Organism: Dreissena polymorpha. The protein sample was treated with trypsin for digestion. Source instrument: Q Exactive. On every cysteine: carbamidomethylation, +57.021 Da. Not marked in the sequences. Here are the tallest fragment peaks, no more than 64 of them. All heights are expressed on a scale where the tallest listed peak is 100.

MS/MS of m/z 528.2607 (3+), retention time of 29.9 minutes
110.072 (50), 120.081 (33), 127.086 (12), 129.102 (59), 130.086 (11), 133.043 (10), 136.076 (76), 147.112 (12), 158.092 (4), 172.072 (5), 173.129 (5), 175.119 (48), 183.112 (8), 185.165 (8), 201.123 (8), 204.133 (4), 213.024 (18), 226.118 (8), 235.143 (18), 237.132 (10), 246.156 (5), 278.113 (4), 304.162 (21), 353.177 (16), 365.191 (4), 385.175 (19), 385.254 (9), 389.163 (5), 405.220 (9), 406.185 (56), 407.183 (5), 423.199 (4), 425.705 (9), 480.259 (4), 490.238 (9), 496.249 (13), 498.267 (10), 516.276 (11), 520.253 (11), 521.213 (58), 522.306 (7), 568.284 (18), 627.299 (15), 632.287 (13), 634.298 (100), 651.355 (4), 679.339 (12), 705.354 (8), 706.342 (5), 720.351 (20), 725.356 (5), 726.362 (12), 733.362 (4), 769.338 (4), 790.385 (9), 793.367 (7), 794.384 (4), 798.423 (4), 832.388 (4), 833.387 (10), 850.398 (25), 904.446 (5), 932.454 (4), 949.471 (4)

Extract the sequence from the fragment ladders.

Charge 3+ and m/z 528.2607 put the neutral mass of the precursor at 1581.760 Da.

Here is the y series, read from the C-terminus and starting from water plus a proton (19.018):
y1 175.119: +156.101 = R
y2 246.156: +71.037 = A
y3 406.185: +160.029 = C(+57.02)
y4 521.213: +115.028 = D
y5 634.298: +113.085 = L/I
y6 733.362: +99.064 = V
y7 790.385: +57.023 = G
Mass difference, last y ion to MH+: 792.38 = an open gap

b series | from N-terminus | start H+ (1.007):
b ion 516.276: +515.269 = an open gap
b ion 679.339: +163.063 = Y
b ion 850.398: +171.059 = a gap that could be G + N
b ion 949.471: +99.073 = V

Across the two ladders, b 679.339 to the complement of y 790.385: 114.05 = N

Combined: [515.269 Da]YNGVLDCAR. These steps give only the mass of each gap. Leu and Ile weigh the same, so both are written L.

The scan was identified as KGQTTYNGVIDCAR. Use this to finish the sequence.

The gap of 515.269 is KGQTT, calculated 515.270.
Total: 1581.757 Da calculated, 1581.760 Da from the precursor.

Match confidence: almost certain, 99%
Assignments:
  634.298 y5
  136.076 immonium Y
  521.213 y4
  406.185 y3
  175.119 y1
  850.398 b8
  679.339 b6
  516.276 b5
  133.043 immonium C(cam)
  498.267 b5-18
  425.705 b8^2
  790.385 y7
  172.072 internal-NG
  246.156 y2
  389.163 y3-17
  932.454 b9-17
  278.113 internal-YN
  949.471 b9
  832.388 b8-18
  733.362 y6
  158.092 y1-17